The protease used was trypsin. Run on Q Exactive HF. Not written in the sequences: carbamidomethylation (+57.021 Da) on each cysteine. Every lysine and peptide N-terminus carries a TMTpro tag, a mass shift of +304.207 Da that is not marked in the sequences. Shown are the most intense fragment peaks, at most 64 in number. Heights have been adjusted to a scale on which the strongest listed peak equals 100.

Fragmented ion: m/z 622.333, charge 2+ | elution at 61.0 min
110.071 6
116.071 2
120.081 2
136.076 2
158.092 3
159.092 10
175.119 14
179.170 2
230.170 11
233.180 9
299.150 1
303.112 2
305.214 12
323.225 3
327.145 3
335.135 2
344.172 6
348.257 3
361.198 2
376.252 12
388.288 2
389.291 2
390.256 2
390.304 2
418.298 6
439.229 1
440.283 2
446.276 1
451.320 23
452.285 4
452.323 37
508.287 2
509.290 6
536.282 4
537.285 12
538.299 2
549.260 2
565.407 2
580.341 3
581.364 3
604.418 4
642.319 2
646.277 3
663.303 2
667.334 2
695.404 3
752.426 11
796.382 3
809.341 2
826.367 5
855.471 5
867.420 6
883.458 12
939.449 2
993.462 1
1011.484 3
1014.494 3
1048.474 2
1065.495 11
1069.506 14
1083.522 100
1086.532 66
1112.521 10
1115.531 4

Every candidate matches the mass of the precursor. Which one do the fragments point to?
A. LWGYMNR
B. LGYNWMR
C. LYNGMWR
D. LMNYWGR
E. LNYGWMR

Answer: C, LYNGMWR.

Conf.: near certain
Peaks accounted for: Imm-Y at 136.08, y1-NH3+ at 158.09, Imm-W at 159.09, y1+ at 175.12, cleaved tag at 305.21, y2-NH3+ at 344.17, y2+ at 361.20, a1+ at 390.30, b1+ at 418.30, y4+ at 549.26, b2+ at 581.36, y5-NH3+ at 646.28, y5+ at 663.30, b3+ at 695.40, b4+ at 752.43, y6-NH3+ at 809.34, y6+ at 826.37, a5+ at 855.47, b5+ at 883.46